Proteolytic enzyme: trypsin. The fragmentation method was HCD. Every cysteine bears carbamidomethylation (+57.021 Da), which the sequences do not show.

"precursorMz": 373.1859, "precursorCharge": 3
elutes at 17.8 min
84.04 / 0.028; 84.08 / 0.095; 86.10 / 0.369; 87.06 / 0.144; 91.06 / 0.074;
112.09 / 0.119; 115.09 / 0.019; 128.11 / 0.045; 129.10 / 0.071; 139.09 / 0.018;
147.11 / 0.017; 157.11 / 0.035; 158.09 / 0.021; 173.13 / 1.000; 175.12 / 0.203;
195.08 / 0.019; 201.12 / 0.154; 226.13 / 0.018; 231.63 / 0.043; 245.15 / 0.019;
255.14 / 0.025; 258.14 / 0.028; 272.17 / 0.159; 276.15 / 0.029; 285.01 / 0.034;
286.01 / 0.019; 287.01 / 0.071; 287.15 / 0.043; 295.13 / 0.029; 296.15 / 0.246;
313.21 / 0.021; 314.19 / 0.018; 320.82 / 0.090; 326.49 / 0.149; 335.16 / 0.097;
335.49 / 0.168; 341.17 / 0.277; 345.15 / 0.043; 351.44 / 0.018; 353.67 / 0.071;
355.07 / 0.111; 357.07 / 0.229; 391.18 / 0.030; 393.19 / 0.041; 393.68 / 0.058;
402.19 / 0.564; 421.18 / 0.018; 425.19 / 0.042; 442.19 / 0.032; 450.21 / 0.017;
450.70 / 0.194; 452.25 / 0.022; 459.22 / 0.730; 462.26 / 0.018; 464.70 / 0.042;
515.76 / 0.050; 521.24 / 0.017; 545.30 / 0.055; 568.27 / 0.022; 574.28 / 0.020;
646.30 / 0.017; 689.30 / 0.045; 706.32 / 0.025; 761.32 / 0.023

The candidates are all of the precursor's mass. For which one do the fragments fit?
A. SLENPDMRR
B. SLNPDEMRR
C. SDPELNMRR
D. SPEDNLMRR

B (SLNPDEMRR). Matches (b and y ions) = 6 for A, 10 for B, 4 for C and 4 for D.

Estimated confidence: 99%
Annotated peaks: 84.04 [imm. E-H2O]; 86.10 [imm. L/I]; 87.06 [imm. N]; 112.09 [imm. R-NH3]; 157.11 [y1-H2O]; 158.09 [y1-NH3]; 173.13 [a2]; 175.12 [y1]; 201.12 [b2]; 231.63 [y3(2+)]; 287.15 [y4-H2O(2+)]; 296.15 [y4(2+)]; 313.21 [y2-H2O]; 314.19 [y2-NH3]; 345.15 [y5-NH3(2+)]; 353.67 [y5(2+)]; 393.19 [y6-H2O(2+)]; 393.68 [y6-NH3(2+)]; 402.19 [y6(2+)]; 450.21 [y7-H2O(2+)]; 450.70 [y7-NH3(2+)]; 459.22 [y7(2+)]; 462.26 [y3]; 515.76 [y8(2+)]; 574.28 [y4-NH3]; 689.30 [y5-NH3]; 706.32 [y5]